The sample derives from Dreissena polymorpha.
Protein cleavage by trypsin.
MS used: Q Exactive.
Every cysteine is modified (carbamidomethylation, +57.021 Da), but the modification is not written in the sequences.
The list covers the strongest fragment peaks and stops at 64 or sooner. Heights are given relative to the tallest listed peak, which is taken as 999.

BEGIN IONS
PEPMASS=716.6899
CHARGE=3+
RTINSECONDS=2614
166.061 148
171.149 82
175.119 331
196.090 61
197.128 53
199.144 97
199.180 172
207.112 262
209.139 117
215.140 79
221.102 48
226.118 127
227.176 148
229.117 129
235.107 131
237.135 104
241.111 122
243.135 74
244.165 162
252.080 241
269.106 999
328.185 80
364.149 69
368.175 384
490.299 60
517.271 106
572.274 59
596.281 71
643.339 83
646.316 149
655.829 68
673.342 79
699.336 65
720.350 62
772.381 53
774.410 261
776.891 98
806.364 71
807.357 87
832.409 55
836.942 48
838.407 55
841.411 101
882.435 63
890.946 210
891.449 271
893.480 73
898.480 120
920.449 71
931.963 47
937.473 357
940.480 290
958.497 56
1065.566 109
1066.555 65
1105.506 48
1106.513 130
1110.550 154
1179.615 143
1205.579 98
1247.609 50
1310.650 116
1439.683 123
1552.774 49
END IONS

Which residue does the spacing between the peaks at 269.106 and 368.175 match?
It works out to 99.069, which fits valine (V) (residue mass 99.068).

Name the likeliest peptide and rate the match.
MHVVEIEMNKYKENLDR - 99%

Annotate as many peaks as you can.
171.149 is VV-CO internal | 175.119 is y1 | 199.144 is VV internal | 209.139 is HV-CO internal | 215.140 is EI-CO internal | 229.117 is VE internal | 237.135 is HV internal | 241.111 is a2 | 243.135 is EI internal | 269.106 is b2 | 328.185 is VVE internal | 368.175 is b3 | 517.271 is y4 | 596.281 is b5 | 646.316 is y5 | 655.829 is y10(2+) | 720.350 is y11(2+) | 774.410 is y6 | 776.891 is y12(2+) | 832.409 is y13-H2O(2+) | 838.407 is b7 | 841.411 is y13(2+) | 882.435 is y14-NH3(2+) | 890.946 is y14(2+) | 891.449 is y14(2+) iso1 | 920.449 is y7-NH3 | 931.963 is y15-NH3(2+) | 937.473 is y7 | 940.480 is y15(2+) | 1065.566 is y8 | 1179.615 is y9 | 1310.650 is y10 | 1439.683 is y11 | 1552.774 is y12